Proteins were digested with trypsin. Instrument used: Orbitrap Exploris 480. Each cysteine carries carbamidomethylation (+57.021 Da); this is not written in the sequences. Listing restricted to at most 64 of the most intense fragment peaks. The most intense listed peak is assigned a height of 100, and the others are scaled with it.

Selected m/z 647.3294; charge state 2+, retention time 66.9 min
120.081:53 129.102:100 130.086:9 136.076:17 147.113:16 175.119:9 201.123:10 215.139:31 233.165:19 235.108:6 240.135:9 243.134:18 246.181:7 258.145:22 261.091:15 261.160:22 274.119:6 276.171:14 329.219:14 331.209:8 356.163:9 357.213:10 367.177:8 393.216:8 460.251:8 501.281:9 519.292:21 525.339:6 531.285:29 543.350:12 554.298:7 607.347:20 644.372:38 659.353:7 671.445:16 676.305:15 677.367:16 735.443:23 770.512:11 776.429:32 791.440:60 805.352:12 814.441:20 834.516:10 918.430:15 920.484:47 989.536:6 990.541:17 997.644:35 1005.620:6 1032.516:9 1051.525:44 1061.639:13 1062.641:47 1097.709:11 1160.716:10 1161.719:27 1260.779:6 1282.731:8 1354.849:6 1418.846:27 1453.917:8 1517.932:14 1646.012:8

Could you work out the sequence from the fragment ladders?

The 2+ precursor at m/z 647.3294 corresponds to a neutral mass of 1292.644 Da.

y series, read from the C-terminus, starting from water plus a proton (19.018):
y1 175.119: +156.101 = R
y(n) 331.209: +156.090 = a gap, perhaps R, or G + V
y(n) 460.251: +129.042 = E
y(n) 531.285: +71.034 = A
y(n) 644.372: +113.087 = L/I
y(n) 791.440: +147.068 = F
y(n) 920.484: +129.044 = E
y(n) 1051.525: +131.041 = M
From the last y ion up to MH+: 242.13 = a gap, perhaps E + L/I, or K + N

Sequence with mass gaps: [242.13 Da]MEFLAE[156.090 Da]R. L stands for leucine or isoleucine, which have the same mass.

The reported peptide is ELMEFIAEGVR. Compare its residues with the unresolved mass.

- EL: calculated 242.127, observed 242.13
- GV: calculated 156.090, observed 156.090
Total: 1292.643 Da calculated, 1292.644 Da from the precursor.

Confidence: 99%
Peaks accounted for:
120.081  immonium F
175.119  y1
215.139  a2
243.134  b2
331.209  y3
356.163  b3-H2O
460.251  y4
531.285  y5
644.372  y6
791.440  y7
920.484  y8
1051.525  y9
Looks chimeric with: GSFKVSAVVGGLVKTIM[+15.9949]VK (3+, m/z 646.05): y1 147.113, y2 246.181, y3 393.216, b5 519.292, y5 607.347, y6 735.443, b8 776.429, y7 834.516, b11 989.536, y10 1061.639